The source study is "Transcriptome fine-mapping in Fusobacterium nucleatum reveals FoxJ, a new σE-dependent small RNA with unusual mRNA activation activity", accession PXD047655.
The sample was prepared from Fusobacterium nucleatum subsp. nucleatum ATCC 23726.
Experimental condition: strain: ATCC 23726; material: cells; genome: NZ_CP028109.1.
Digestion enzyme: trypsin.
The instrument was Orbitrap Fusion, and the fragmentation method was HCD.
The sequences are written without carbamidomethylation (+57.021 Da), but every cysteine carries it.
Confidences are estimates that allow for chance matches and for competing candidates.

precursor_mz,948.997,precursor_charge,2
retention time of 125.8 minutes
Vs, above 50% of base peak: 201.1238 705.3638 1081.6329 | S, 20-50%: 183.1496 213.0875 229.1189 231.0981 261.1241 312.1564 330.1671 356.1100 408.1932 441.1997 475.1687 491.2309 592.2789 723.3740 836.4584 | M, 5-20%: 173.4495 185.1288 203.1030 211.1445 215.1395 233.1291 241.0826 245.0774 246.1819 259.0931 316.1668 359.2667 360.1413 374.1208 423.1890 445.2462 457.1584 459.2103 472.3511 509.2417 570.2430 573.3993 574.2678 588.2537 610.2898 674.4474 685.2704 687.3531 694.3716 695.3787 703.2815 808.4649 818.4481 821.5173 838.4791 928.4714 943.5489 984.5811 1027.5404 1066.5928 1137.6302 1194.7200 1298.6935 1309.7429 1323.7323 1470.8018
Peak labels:
1081.63  y9
201.12  a2
312.16  b3-H2O
723.37  PYFTTL internal
229.12  b2
475.17  TEED internal
441.20  b4-H2O
330.17  b3
408.19  PYF internal
356.11  EED-H2O internal
509.24  PYFT internal
360.14  TEE internal
374.12  EED internal
610.29  PYFTT internal
703.28  b6
685.27  b6-H2O
246.18  y2
472.35  y4
570.24  b5-H2O
573.40  y5
674.45  y6
588.25  b5
821.52  y7
459.21  b4
359.27  y3
1194.72  y10
1309.74  y11
984.58  y8
Possible sequences: {"DLTEEDIPYFTTLIVK": 0.99}
Formula: C88H137N17O29
Monoisotopic mass: 1895.9768 Da
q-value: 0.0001
Source protein: Cobalt-precorrin-2 C(20)-methyltransferase (cobI, D5RA02)
Protein positions: 213-228
Organism: Fusobacterium nucleatum
Neutral mass: 1895.979 Da